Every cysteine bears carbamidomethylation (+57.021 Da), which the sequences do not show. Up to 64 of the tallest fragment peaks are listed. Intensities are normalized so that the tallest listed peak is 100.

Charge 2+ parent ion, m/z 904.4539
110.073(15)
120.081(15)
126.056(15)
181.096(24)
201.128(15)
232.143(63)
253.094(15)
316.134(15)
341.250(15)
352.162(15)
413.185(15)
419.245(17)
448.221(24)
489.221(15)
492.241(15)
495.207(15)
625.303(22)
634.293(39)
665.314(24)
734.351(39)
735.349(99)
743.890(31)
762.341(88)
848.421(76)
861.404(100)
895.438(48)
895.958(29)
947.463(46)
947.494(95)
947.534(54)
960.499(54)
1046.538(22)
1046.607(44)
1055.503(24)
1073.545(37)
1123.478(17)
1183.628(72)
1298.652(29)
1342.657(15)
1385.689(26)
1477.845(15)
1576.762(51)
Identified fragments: {"H immonium": 110.073, "a2+": 181.096, "y2+": 232.143, "int(DH)": 253.094, "int(DHV)": 352.162, "y4+": 448.221, "b5-H2O+": 492.241, "y5+": 634.293, "a7+": 734.351, "y6+": 735.349, "b7+": 762.341, "y7+": 848.421, "b8+": 861.404, "precursor-H2O++": 895.438, "y8+": 947.494, "b10+": 1073.545, "y10+": 1183.628, "y11+": 1298.652, "b12-H2O+": 1342.657, "y12+": 1385.689, "b14+": 1576.762}
Peptide call: (pyro)-QPITSDHVVLTWTDGR
How sure: 99%
Runners-up: none found
Modifications: cyclisation to pyroglutamate on the N-terminus | Formula: C80H122N22O26 | Calculated monoisotopic mass: 1806.8901 Da | Share of listed intensity explained: 66% | Backbone bonds with an ion: 10 of 15 | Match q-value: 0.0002 | Protein match: Uncharacterized protein (D915_007343, A0A2H1C3K8) | Species: Fasciola hepatica | Measured neutral mass: 1806.893 Da

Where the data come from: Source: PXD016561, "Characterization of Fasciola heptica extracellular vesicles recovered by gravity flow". Material from Fasciola hepatica was analysed. The study characterises the protein cargo of extracellular vesicles released in vitro by adult Fasciola hepatica and isolated by a gravity flow dialysis method, comparing it with vesicles from differential centrifugation, and tests their immunomodulatory effects on murine dendritic cells. The deposited data are a shotgun proteomics identification of the gravity-flow vesicles. Experimental condition: material: extracellular vesicles from excretory-secretory products; time: adult stage, 5 h culture; extract: gravity flow dialysis isolation. The digest was prepared with trypsin.